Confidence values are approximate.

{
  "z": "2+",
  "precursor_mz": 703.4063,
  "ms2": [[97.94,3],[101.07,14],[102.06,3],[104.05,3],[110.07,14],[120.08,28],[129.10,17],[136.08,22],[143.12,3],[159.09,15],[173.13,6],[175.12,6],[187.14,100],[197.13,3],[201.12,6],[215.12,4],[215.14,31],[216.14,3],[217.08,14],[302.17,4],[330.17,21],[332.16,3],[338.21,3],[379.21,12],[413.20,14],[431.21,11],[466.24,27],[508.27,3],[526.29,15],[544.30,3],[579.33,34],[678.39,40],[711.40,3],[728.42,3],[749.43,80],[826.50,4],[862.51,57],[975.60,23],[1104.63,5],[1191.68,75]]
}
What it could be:
1) TISELLAVLSFGR | 99%
Modifications: none
Chemical formula: C64H108N16O19
Theoretical neutral mass: 1404.7977 Da
Precursor mass error: +0.3 ppm
Explained intensity: 84%
Bond coverage: 10 of 12
From protein: Citramalyl-CoA lyase, mitochondrial (NEMVEDRAFT_v1g179528, A7RLV7)
Protein positions: 39-51
Measured neutral mass: 1404.798 Da
Assignments:
  175.12 y1
  379.21 y3
  466.24 y4
  579.33 y5
  678.39 y6
  749.43 y7
  862.51 y8
  975.60 y9
  1104.63 y10
  1191.68 y11
  215.14 b2
  302.17 b3
  431.21 b4
  544.30 b5
  728.42 b7
  197.13 b2-H2O
  413.20 b4-H2O
  526.29 b5-H2O
  187.14 a2
  173.13 internal IS-CO
  201.12 internal IS
  217.08 internal SE
  330.17 internal ISE
  102.06 Imm-E
  120.08 Imm-F

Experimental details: The sample analysed here came from Nematostella vectensis. The protein sample was treated with trypsin for digestion. The peptides were measured on Q Exactive. Multiply charged fragments may be listed at their singly charged m/z, since the data were charge-deconvoluted.